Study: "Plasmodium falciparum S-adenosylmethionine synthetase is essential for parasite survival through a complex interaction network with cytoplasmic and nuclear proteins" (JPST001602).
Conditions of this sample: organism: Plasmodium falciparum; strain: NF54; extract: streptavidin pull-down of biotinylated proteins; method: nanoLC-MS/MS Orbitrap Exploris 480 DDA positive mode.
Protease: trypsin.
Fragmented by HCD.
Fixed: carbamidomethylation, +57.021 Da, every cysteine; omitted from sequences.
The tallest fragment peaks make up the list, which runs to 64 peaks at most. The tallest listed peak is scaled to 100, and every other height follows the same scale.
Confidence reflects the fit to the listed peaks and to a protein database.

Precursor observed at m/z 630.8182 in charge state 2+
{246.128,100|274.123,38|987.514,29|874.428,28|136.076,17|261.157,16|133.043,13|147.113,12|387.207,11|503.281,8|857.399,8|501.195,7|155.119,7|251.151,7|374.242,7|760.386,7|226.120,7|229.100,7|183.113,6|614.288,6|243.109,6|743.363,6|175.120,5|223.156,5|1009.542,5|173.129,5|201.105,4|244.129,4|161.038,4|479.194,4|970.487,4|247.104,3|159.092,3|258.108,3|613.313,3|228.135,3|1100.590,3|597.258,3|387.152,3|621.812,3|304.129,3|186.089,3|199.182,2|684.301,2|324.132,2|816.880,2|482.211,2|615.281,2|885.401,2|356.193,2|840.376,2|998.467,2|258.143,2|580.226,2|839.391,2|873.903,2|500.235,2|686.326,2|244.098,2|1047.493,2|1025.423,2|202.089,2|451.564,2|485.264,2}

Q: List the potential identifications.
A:
* CLLNQEEINK - 99%

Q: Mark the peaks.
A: 246.128: a2, 274.123: b2, 987.514: y8, 874.428: y7, 261.157: y2, 133.043: a1, 147.113: y1, 387.207: b3, 503.281: y4, 857.399: y7-NH3, 501.195: internal NQEE, 374.242: y3, 760.386: y6, 243.109: internal NQ, 743.363: y6-NH3, 244.129: y2-NH3, 970.487: y8-NH3, 258.108: internal QE, 228.135: internal LN, 1100.590: y9, 387.152: internal QEE, 621.812: p-H2O^2, 356.193: internal LNQ, 500.235: internal QEEI

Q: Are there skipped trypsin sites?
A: Missed cleavages: none.

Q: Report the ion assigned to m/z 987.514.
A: At m/z 987.514: y8, corresponding to the last 8 residues (LNQEEINK), charge 1+.

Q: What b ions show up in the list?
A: b2 and b3.